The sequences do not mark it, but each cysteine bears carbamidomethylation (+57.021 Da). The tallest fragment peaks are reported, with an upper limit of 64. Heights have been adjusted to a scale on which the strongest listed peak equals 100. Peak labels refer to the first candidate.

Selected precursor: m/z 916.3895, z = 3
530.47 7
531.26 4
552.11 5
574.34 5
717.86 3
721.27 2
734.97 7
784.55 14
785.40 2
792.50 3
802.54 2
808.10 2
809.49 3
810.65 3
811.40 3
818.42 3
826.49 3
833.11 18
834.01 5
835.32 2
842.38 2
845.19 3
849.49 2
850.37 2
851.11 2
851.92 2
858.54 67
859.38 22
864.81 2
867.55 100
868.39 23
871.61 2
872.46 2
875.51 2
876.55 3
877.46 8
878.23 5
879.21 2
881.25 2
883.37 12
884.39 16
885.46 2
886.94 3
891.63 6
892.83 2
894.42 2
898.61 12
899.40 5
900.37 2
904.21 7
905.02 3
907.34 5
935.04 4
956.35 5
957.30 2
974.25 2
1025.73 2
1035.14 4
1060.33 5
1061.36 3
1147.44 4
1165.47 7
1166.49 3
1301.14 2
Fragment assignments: 721.27 [y6]; 1147.44 [y11]; 717.86 [y14++ +GTE]; 935.04 [y18++]; 1035.14 [y20++ +SL]
Potential peptides:
  QS[Phospho]PQSASLTFGEGTESPGGQSCQQAK, probability 60%
  QSPQSAS[Phospho]LTFGEGTESPGGQSCQQAK, probability 15%
  QSPQS[Phospho]ASLTFGEGTESPGGQSCQQAK, probability 15%
Localization is not certain.
From protein: FERM, ARHGEF and pleckstrin domain-containing protein 1 (Farp1, F8VPU2) | Position in protein: 388-413 | Organism: Mus musculus

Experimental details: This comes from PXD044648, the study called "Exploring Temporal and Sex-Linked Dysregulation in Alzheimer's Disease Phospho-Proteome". Sampled organism(s): Mus musculus. Conditions of this sample: material: hippocampus; time: 9 months of age; extract: TiO2-enriched phosphopeptides. Proteins were digested with trypsin. Spectra were acquired by CID fragmentation; the instrument was LTQ Orbitrap Elite. Fragment masses are of low resolution, good to about 0.5 m/z.